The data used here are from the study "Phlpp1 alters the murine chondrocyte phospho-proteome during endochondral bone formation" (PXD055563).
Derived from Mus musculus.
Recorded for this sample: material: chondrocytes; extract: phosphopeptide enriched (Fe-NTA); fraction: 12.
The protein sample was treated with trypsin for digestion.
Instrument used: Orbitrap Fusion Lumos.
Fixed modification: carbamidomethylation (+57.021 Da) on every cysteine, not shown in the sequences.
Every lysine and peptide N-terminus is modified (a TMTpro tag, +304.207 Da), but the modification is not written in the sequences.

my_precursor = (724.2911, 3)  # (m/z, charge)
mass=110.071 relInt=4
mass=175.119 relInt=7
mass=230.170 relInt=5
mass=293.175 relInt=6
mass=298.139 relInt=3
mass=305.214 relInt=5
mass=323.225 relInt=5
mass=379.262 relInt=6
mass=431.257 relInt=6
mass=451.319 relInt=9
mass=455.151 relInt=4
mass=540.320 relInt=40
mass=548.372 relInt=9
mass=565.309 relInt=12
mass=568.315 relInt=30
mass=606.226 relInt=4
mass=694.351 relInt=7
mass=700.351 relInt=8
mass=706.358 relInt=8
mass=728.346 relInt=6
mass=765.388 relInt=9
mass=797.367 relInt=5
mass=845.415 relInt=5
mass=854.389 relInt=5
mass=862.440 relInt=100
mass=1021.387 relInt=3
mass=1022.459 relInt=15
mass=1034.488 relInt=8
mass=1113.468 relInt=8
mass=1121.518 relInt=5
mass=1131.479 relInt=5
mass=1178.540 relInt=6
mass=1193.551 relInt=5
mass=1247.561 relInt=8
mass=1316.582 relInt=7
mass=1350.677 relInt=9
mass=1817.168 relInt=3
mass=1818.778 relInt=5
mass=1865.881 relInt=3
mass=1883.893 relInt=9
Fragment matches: 175.119 is y(1) +R, 565.309 is y(4) +YNL, 694.351 is y(5) +E, 765.388 is y(6) +A, 862.440 is y(7) +P, 1034.488 is y(9) +GD, 1121.518 is y(10) +S, 1178.540 is y(11) +G, 845.415 is y(7)-NH3, 1247.561 is y(12)-H3PO4, 431.257 is b(2)-H3PO4, 568.315 is b(3)-H3PO4, 728.346 is b(4)-H3PO4, 606.226 is b(9)-H3PO4++, 298.139 is internal PAE, 110.071 is imm H, 305.214 is whole tag
Best match: GS(ph)HCS(ph)GSGDPAEYNLR, probability 98%
Formula: C76[13C]7H130N24[15N]2O36P2S; Theoretical neutral mass: 2169.8513 Da; Precursor mass error: +0.1 ppm; Neutral mass: 2169.851 Da; Stretches of unproven order: G1-S5, G8-D9, Y13-L15